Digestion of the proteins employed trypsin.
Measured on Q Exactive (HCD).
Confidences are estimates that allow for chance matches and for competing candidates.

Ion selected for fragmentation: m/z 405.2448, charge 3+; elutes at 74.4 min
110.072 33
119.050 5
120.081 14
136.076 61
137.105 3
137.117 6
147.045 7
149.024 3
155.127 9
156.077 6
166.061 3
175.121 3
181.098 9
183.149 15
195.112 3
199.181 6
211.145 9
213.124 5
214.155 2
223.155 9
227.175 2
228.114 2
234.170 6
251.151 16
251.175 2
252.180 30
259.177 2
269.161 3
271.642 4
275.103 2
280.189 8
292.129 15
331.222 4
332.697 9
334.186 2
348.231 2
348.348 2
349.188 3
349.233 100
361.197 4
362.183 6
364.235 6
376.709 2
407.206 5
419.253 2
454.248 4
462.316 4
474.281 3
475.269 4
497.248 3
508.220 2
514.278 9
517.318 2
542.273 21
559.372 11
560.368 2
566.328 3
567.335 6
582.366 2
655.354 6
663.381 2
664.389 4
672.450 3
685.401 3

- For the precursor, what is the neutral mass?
  1212.713 Da, found by subtracting 1.00728 from the m/z and multiplying the difference by 3.

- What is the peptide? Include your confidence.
    YQIHIPLPPK(+8) (confidence 99%)

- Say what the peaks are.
  Imm-H	110.07
Imm-Y	136.08
y1-H2O	137.12
y1	155.13
y3²⁺	175.12
int. IP-CO	183.15
int. PP	195.11
int. IP	211.15
int. IH-CO	223.16
y2-H2O	234.17
int. IH	251.15
y2	252.18
b4²⁺	271.64
b2-NH3	275.10
y5²⁺	280.19
b2	292.13
y3-H2O	331.22
y3	349.23
int. IHI	364.24
b6²⁺	376.71
y4	462.32
a4	514.28
y9-NH3²⁺	517.32
b4	542.27
y5	559.37
b5	655.35
y6	672.45

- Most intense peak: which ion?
  You are looking at y3 at m/z 349.233, which corresponds to the last 3 residues (PPK), charge 1+.

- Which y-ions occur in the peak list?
  y1, y2, y3, y4, y5 and y6.